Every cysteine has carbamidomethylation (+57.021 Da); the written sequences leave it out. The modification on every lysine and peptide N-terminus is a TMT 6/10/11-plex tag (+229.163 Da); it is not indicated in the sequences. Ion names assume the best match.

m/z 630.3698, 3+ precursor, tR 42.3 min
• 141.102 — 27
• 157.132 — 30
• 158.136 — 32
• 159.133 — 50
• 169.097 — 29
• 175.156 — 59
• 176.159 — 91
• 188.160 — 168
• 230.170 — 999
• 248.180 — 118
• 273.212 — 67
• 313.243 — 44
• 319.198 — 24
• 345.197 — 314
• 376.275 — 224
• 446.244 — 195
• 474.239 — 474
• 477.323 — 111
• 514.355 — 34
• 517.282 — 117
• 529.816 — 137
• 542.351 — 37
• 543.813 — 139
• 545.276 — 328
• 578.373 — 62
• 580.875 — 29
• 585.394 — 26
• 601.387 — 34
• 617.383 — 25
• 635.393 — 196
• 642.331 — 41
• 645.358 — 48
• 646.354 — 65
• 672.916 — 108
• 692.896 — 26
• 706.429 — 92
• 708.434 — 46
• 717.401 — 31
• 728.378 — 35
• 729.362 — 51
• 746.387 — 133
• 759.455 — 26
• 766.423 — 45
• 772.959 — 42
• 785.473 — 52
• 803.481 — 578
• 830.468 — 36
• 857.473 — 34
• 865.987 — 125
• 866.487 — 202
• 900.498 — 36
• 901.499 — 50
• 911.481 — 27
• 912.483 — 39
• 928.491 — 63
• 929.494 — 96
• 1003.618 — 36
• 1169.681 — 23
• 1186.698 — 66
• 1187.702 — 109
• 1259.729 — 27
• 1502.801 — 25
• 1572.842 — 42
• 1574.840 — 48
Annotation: 376.275 [y1 +K] | 477.323 [y2 +T] | 578.373 [y3 +T] | 635.393 [y4 +G] | 706.429 [y5 +A] | 803.481 [y6 +P] | 580.875 [y7^2 +K] | 672.916 [y9^2 +PS] | 708.434 [y10^2 +A] | 772.959 [y11^2 +E] | 345.197 [b1 +D] | 474.239 [b2 +E] | 545.276 [b3 +A] | 642.331 [b4 +P] | 729.362 [b5 +S] | 543.813 [b6^2 +K] | 617.383 [y4-H2O] | 785.473 [y6-H2O] | 446.244 [a2] | 517.282 [a3] | 141.102 [int AP-CO] | 169.097 [int AP] | 542.351 [int PSK] | 230.170 [tag ion]
Possible identities:
* DEAPSKPAGTTK	0.99
Modifications: only the fixed ones | Formula: C74[13C]12H144N17[15N]3O26 | Error: +0.1 ppm | Matched intensity: 64% | Cleavages seen: 11 of 11 | Protein: Nucleolar and coiled-body phosphoprotein 1 (NOLC1, Q14978) | Location: 374-385 | Taxon: Homo sapiens | Residues whose order the peaks leave open: none

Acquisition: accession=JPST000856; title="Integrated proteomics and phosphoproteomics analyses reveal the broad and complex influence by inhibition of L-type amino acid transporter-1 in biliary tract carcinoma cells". The specimen is from Homo sapiens. Recorded for this sample: strain: KKU-213; material: biliary tract cancer cells; extract: IMAC phosphopeptide enrichment. Digested with trypsin. Instrument | Q Exactive.